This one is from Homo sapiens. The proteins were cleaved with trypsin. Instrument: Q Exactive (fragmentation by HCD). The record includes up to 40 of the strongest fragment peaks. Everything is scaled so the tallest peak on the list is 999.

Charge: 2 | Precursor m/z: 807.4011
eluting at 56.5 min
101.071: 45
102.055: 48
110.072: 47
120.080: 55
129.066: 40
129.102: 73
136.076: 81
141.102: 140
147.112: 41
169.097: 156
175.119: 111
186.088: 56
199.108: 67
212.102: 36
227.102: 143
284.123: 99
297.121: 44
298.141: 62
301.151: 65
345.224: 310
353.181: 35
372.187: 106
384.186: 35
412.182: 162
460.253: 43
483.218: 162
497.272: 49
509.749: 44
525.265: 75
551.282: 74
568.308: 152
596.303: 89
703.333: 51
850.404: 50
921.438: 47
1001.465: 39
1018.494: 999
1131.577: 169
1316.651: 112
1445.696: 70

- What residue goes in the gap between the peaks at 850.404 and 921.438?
  The separation is 71.034, consistent with alanine (A) at residue mass 71.037.

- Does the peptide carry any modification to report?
  The answer is no.

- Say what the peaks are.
  m/z 175.119: y1 +R
m/z 345.224: y3 +GL
m/z 460.253: y4 +D
m/z 703.333: y6 +NE
m/z 850.404: y7 +F
m/z 921.438: y8 +A
m/z 1018.494: y9 +P
m/z 509.749: y9++
m/z 1131.577: y10 +L
m/z 1316.651: y12 +GQ
m/z 1445.696: y13 +E
m/z 169.097: b2 +AP
m/z 298.141: b3 +E
m/z 483.218: b5 +GQ
m/z 596.303: b6 +L
m/z 1001.465: y9-NH3
m/z 141.102: a2
m/z 568.308: a6
m/z 186.088: internal GQ
m/z 199.108: internal PE-CO
m/z 227.102: internal PE
m/z 284.123: internal PEG
m/z 412.182: internal PEGQ
m/z 525.265: internal PEGQL
m/z 101.071: imm Q
m/z 102.055: imm E
m/z 120.080: imm F

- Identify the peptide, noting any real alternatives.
  APEGQLPAFNEDGLR
Est. probability: 99%

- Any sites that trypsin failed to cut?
  None were missed.